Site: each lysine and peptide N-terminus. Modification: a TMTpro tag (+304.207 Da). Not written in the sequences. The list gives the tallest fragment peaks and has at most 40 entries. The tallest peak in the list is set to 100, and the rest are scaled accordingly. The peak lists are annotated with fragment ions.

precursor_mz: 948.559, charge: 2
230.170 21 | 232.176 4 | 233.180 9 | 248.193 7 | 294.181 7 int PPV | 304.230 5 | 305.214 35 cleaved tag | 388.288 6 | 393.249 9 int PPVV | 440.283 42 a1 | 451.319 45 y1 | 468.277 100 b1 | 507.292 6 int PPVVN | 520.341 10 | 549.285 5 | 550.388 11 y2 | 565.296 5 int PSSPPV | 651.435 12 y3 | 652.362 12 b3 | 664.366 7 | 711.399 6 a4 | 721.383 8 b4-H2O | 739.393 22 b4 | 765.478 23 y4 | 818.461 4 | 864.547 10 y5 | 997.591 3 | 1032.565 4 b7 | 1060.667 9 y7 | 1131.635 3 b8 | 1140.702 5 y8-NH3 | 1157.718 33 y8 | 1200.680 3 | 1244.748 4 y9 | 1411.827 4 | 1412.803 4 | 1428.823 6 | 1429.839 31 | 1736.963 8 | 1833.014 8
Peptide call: YPSSPPVVNTVK
Reliability: 99%
PTMs: only the fixed ones; Elemental formula: C75[13C]14H144N16[15N]4O24; Bond coverage: 9 of 11; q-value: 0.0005; Source protein: Carboxylesterase 1D (Ces1d, Q8VCT4); Position in protein: 19-30; Taxon: Mus musculus; Measured neutral mass: 1895.103 Da; Cleavage: one end was not made by the enzyme; Residues whose order the peaks leave open: P2-S3, P6-V7

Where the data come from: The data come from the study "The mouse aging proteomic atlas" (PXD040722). The material is from Mus musculus. Sample details: strain: C57BL/6J; genotype: wild type; mixed in run: ages 6, 15, 24 and 30 months. The peptides come from proteins digested with trypsin. MS/MS acquired on Orbitrap Fusion Lumos.